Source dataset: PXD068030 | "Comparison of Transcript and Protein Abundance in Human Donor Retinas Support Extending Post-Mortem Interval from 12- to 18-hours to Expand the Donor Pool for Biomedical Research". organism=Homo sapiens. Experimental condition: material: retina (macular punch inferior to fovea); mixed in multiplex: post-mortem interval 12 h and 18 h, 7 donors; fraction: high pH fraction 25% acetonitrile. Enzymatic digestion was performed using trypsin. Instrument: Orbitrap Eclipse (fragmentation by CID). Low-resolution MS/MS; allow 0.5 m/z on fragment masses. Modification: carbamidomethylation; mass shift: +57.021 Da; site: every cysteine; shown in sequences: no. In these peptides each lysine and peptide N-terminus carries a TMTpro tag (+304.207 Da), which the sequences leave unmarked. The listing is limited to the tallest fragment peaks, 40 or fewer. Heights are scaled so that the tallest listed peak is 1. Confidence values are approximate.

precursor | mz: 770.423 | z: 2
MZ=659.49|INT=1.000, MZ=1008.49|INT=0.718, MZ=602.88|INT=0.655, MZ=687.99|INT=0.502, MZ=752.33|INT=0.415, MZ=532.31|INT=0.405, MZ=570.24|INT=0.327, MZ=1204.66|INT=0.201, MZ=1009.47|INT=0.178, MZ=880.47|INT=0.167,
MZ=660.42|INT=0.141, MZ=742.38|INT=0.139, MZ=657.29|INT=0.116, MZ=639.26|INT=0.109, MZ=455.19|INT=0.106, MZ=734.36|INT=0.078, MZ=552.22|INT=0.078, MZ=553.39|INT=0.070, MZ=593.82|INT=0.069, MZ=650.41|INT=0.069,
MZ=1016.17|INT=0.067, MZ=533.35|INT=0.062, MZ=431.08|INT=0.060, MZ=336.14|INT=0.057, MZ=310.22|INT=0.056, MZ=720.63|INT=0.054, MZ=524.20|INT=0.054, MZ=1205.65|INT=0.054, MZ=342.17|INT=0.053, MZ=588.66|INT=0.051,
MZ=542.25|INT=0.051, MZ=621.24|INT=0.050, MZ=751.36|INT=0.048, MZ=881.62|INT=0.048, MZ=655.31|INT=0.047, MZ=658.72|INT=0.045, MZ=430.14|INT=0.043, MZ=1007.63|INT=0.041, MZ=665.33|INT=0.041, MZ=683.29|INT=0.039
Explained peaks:
m/z 336.14: y3+ +LGF
m/z 532.31: y5+ +PV
m/z 660.42: y6+ +Q
m/z 751.36: b4+
m/z 880.47: b5+ +E
m/z 1008.49: b6+ +Q
m/z 1204.66: b8+ +PV
m/z 734.36: b4-NH3+
m/z 533.35: y5+ 13C
m/z 881.62: b5+ 13C
m/z 1009.47: b6+ 13C
m/z 1205.65: b8+ 13C
Hits:
- ADFLEQPVLGF | probable, 90%
Formula: C67[13C]7H111N13[15N]2O20 | Intensity explained: 33% | Bonds covered: 4 of 10 | From protein: Band 3 anion transport protein (SLC4A1, P02730) | Residues: 234-244 | Organism: Homo sapiens | Residues the ladder does not order: A1-L4, P7-V8, L9-F11